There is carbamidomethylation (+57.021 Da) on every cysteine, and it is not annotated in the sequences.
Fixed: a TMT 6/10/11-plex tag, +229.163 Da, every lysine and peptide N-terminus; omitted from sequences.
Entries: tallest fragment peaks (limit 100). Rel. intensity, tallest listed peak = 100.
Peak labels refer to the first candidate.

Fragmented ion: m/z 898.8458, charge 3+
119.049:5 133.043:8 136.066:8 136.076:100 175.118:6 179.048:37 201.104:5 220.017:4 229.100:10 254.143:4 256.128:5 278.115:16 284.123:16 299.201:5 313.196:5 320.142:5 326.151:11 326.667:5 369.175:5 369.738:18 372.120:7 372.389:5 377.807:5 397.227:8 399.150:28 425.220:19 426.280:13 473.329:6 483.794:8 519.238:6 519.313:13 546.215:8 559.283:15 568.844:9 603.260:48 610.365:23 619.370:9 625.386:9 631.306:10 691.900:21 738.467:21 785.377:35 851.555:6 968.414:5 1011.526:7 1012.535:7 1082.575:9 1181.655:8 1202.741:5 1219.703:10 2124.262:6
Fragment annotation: 175.118: y1; 559.283: y5; 785.377: y7; 1082.575: y10; 1181.655: y11; 625.386: b4; 738.467: b5; 851.555: b6; 256.128: internal PSA; 136.076: imm. Y
Candidates: {"ANPLLIDAVTYLVALIPEPSAER": "fairly high, 90%"}
Mods: only the fixed ones
Elemental formula: C121[13C]4H205N28[15N]O36
Calculated monoisotopic mass: 2693.5207 Da
Mass error: -1.9 ppm
Bond coverage: 8 of 22
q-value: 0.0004
Protein match: Apolipoprotein B (APOB, E1BNR0)
Residues: 400-422
Neutral mass: 2693.516 Da
Residues the ladder does not order: A1-L4, D7-L12, A14-I16, P17-E18, P19-E22

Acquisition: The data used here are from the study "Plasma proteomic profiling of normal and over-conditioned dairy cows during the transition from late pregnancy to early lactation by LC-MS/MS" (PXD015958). Sample species: Bos taurus. Proteolytic enzyme: trypsin. The mass spectrometer was Q Exactive Plus.